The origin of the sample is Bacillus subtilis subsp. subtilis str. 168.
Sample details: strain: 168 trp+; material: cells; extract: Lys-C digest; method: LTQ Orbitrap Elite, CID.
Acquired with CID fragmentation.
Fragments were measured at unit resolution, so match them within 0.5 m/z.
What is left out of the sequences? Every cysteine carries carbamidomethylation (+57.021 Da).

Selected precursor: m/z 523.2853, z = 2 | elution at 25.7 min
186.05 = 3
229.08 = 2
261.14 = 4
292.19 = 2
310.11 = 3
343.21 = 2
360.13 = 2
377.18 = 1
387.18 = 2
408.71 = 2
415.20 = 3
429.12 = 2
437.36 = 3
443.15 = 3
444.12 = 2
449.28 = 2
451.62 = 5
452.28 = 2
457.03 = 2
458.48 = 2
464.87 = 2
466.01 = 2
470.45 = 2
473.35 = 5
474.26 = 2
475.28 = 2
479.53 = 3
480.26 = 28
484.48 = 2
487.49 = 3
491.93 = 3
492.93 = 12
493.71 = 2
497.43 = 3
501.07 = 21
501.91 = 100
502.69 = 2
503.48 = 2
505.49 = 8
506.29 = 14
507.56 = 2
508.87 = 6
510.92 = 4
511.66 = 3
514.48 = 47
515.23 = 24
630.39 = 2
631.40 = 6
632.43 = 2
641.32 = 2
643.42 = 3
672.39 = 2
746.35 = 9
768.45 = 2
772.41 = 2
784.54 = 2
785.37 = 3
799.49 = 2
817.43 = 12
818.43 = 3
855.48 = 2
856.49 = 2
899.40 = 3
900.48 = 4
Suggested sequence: [Carbamyl]-GKADGSLINK, probable
Formula: C43H76N14O16; Intensity explained: 31%; Bonds covered: 7 of 9; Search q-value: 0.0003; Protein: Uncharacterized protein YqeY (yqeY, P54464); Protein positions: 132-141; Species: Bacillus subtilis; Precursor neutral mass: 1044.556 Da; Residues the ladder does not order: G5-L7
What each peak is: 514.48 -> parent-H2O++; 515.23 -> parent-NH3++; 817.43 -> y8; 746.35 -> y7; 631.40 -> y6; 473.35 -> y9++; 261.14 -> y2; 415.20 -> b4; 785.37 -> b8; 818.43 -> y8 M+1; 899.40 -> b9; 229.08 -> b2; 799.49 -> y8-H2O; 672.39 -> b7; 632.43 -> y6 M+1